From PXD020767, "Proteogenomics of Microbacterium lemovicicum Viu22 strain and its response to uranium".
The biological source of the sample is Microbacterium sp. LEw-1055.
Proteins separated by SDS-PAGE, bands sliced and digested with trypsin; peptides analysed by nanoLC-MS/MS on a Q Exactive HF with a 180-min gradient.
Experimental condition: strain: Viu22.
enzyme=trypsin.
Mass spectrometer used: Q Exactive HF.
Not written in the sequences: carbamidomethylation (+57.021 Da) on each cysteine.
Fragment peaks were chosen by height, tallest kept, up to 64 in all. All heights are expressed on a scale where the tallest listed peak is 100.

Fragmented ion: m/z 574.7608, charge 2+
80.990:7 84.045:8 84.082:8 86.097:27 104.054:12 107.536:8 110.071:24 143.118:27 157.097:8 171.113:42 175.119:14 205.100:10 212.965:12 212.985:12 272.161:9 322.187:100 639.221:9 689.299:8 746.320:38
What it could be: {"VATMGHDDFR": "high, 99%"}
PTMs: none
Chemical formula: C48H73N15O16S
Bonds covered: 6 of 9
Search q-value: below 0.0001
Order not fixed by the main ion series: V1-A2, H6-D8
Fragment matches:
175.119 y1
322.187 y2
689.299 y5
746.320 y6
171.113 b2
272.161 b3
143.118 a2
104.054 immonium M
110.071 immonium H